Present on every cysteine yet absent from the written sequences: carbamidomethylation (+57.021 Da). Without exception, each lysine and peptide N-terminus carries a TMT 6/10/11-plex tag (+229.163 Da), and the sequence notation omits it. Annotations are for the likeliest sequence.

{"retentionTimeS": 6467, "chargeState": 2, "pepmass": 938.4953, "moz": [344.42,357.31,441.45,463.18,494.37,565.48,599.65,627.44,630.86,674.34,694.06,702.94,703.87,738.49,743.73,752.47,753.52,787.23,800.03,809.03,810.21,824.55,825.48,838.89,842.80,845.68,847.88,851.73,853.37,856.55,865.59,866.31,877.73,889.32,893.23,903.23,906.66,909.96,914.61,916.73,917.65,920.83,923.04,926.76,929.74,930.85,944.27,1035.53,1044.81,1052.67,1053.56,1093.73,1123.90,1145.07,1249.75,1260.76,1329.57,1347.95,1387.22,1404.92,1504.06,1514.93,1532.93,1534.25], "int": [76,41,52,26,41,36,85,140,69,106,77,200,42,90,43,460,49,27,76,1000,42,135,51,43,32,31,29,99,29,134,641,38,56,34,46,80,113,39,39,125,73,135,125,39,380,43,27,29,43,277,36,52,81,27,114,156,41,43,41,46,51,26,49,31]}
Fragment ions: y8 = 824.55 | y12 = 1249.75 | y14 +PW = 1532.93 | b1 +N = 344.42 | b2 +P = 441.45 | b3 +W = 627.44 | b7 = 1052.67 | b9 +AH = 1260.76 | b11 +SG = 1404.92 | b11++ = 702.94 | b12++ +V = 752.47 | b13++ +L = 809.03 | b14++ +L = 865.59 | y14-H2O = 1514.93 | b7-NH3 = 1035.53 | b14-H2O++ = 856.55 | p-H2O++ = 929.74 | y8 13C = 825.48 | b7 13C = 1053.56
Best match: NPWPNVDAHSGVLLQ (high)
Molecular formula: C82[13C]4H131N22[15N]O24 | Precursor error: -4.3 ppm | Peptide ends: one end was not made by the enzyme

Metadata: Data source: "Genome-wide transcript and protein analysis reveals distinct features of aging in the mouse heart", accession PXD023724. The biological material was derived from Mus musculus. Conditions of this sample: strain: Diversity Outbred; material: heart; mixed in run: 10 mice of ages 6, 12 and 18 months, both sexes. Peptides were produced with trypsin as the protease. The instrument in this experiment was Orbitrap Fusion; ions were fragmented by CID. Low-resolution MS/MS; allow 0.5 m/z on fragment masses.